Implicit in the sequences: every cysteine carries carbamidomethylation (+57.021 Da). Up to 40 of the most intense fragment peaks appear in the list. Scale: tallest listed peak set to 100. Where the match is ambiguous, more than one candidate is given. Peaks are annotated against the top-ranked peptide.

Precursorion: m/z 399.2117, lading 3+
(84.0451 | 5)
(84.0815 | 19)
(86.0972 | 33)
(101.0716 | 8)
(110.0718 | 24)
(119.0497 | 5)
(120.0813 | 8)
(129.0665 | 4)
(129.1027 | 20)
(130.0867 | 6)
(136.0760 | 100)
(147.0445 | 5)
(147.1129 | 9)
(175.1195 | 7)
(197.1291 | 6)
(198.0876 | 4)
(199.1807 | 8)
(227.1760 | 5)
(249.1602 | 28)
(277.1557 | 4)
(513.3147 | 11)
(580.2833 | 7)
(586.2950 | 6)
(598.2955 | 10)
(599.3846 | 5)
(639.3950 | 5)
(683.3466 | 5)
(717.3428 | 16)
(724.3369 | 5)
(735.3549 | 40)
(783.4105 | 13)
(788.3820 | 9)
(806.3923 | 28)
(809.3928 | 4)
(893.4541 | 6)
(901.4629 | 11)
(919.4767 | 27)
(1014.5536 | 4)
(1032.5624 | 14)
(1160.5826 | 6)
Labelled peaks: 147.1129 y1 +K, 598.2955 y5, 735.3549 y6 +H, 806.3923 y7 +A, 919.4767 y8 +L, 1032.5624 y9 +L, 277.1557 b2 +YL, 129.1027 y1-H2O, 130.0867 y1-NH3, 580.2833 y5-H2O, 717.3428 y6-H2O, 788.3820 y7-H2O, 901.4629 y8-H2O, 1014.5536 y9-H2O, 249.1602 a2, 199.1807 internal LL-CO, 227.1760 internal LL, 84.0451 imm(E-H2O), 84.0815 imm(K-NH3), 86.0972 imm(L/I), 101.0716 imm(Q), 110.0718 imm(H), 136.0760 imm(Y)
Top candidate: YLLAHEQGHK, very high, 99%
Modifications: none | Elemental formula: C54H82N16O15 | Calculated monoisotopic mass: 1194.6146 Da | Precursor mass error: -1.1 ppm | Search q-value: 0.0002 | Source protein: Ribonuclease R (rnr, A0A7H8U9V1) | Position in protein: 584-593 | Observed mass: 1194.613 Da

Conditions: Sampled organism(s): Enterobacter cloacae. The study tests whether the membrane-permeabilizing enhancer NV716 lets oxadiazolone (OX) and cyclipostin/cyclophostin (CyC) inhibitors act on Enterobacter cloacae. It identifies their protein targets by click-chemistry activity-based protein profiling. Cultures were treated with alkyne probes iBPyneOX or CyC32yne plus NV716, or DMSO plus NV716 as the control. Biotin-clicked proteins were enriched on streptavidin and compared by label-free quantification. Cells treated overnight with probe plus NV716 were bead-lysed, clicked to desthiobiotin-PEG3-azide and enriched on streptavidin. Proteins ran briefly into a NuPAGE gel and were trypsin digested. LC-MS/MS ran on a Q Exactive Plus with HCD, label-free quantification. The digesting enzyme was trypsin. Acquired on Q Exactive Plus. Where isotope peaks gave a fragment's charge, it was converted to its singly charged m/z.